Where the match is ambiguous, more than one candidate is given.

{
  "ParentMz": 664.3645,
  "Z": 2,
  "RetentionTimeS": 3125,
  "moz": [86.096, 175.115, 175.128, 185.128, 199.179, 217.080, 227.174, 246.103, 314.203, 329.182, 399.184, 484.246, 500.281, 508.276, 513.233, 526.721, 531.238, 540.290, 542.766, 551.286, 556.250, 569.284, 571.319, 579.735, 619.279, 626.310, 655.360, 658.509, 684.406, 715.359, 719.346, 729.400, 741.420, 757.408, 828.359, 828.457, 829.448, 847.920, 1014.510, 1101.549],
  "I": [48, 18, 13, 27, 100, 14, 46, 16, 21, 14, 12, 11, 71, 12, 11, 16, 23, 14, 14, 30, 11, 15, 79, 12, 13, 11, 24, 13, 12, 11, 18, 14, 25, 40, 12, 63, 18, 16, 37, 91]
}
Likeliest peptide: LLSGESGIAPIDR
Estimated probability: 99%
Could also be: none close
Modified residues: none | Formula: C57H98N16O20 | Theoretical neutral mass: 1326.7143 Da | Cleavages seen: 7 of 12 | Source protein: 3-oxoacyl-[acyl-carrier-protein] synthase (L484_021702, W9S6R3)
What each peak is: 86.10 is imm. L/I, 185.13 is int. IA, 199.18 is a_2, 217.08 is int. ES, 227.17 is b_2, 314.20 is b_3, 329.18 is int. SGIA, 500.28 is b_5, 542.77 is y_11-NH3++, 551.29 is y_11++, 569.28 is b_6-H2O, 571.32 is y_5, 626.31 is b_7-H2O, 655.36 is precursor-H2O++, 684.41 is y_6, 741.42 is y_7, 757.41 is b_8, 828.46 is b_9, 1014.51 is y_10, 1101.55 is y_11

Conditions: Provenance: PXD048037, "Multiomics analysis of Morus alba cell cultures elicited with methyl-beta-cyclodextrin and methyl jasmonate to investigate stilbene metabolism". The sample was prepared from Morus alba. Conditions of this sample: material: suspension culture cells; extract: total protein, phenol extraction, tryptic digest. Digestion protease: trypsin. The mass spectrometer used was 6550 iFunnel Q-TOF LC/MS, with CID as the fragmentation method.